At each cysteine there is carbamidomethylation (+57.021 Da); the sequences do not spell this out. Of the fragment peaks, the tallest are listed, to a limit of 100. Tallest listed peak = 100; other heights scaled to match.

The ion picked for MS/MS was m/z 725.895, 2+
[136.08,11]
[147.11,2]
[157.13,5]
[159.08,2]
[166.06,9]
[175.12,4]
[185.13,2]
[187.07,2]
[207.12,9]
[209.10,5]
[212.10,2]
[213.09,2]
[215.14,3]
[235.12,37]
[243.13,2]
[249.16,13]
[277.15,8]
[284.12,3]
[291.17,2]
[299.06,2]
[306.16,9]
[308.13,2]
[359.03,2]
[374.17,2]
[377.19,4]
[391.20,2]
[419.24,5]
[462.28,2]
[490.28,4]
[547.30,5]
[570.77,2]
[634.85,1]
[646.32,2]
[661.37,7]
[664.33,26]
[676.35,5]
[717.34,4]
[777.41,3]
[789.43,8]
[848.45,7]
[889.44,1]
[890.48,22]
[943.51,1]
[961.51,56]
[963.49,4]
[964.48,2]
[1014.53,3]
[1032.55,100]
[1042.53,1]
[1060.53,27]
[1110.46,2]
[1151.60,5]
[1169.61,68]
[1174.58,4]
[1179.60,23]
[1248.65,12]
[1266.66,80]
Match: ALPHAATLEQLMR
Confidence: 0.99
Close rivals: nothing close
PTMs: none; Share of listed intensity explained: 71%; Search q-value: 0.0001; Protein match: Nuclear protein localization protein 4 homolog isoform X1 (LOC113494870, A0A7E5VLJ8); Position in protein: 567-579; Residues the ladder does not order: A1-L2
Matched peaks: 157.13: a2, 175.12: y1, 185.13: b2, 207.12: internal PH-CO, 209.10: internal HA, 215.14: internal TL, 235.12: internal PH, 243.13: internal LE, 306.16: y2, 377.19: internal PHAA, 419.24: b4, 462.28: a5, 490.28: b5, 547.30: y4, 676.35: y5, 789.43: y6, 890.48: y7, 943.51: y8-H2O, 961.51: y8, 1014.53: b10-H2O, 1032.55: b10, 1151.60: y10-H2O, 1169.61: y10, 1248.65: y11-H2O, 1266.66: y11

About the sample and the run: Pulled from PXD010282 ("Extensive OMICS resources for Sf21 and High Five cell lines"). Species in the dataset: Spodoptera frugiperda and Trichoplusia ni. The sample: strain: High Five; material: cells; extract: tryptic peptides, high pH reversed-phase prefractionated; method: MaxQuant Andromeda peak list, HCD FTMS. Digested with trypsin. Peaks come from MaxQuant's processed lists, in which most multiply charged fragments are given as 1+.